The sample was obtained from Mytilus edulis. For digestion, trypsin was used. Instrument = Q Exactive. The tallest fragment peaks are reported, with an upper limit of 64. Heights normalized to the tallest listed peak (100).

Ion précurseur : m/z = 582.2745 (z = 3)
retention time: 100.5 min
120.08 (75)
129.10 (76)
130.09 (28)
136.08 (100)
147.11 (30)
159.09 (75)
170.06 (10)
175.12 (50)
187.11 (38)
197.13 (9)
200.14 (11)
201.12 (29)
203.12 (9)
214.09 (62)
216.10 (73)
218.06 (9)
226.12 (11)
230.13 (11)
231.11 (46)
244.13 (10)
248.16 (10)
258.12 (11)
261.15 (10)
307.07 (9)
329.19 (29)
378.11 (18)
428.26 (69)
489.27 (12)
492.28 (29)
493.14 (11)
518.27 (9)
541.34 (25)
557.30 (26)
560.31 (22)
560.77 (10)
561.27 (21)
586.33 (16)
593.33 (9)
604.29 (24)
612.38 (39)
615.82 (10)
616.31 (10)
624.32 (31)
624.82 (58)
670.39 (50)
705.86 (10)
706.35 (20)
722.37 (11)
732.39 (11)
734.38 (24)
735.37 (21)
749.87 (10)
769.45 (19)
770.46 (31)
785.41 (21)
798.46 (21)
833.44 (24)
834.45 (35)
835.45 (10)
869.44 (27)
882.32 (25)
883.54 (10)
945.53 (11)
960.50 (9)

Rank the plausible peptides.
QFWYC(+57.02)DLKDDLNK
Confidence: 90%
Lower-ranked matches: none in contention

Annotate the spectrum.
120.08 = imm F | 129.10 = y_1-H2O | 130.09 = y_1-NH3 | 136.08 = imm Y | 147.11 = y_1 | 159.09 = imm W | 244.13 = y_2-NH3 | 258.12 = b_2-H2O | 261.15 = y_2 | 489.27 = y_4 | 560.77 = y_9(2+) | 604.29 = y_5 | 732.39 = y_6 | 882.32 = b_6-H2O | 960.50 = y_8

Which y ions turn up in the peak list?
y1, y2, y4, y5, y6, y8 and y9.

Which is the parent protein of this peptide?
Transporter (MEDL_40197, A0A8S3SZQ8), residues 386 to 398.